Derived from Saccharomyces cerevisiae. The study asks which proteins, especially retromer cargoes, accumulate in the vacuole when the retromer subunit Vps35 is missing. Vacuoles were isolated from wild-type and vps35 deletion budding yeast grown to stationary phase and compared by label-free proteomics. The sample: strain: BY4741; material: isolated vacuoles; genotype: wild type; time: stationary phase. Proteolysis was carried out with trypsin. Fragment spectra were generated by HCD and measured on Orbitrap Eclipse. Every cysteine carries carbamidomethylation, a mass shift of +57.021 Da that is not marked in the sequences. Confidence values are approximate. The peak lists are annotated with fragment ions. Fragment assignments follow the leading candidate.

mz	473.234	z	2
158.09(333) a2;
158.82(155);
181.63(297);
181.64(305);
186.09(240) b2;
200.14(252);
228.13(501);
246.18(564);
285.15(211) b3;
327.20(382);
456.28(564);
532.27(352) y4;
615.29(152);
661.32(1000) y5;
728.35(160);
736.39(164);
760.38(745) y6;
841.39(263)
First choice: NAVEEIDR (confidence 75%)
Neutral mass: 944.453 Da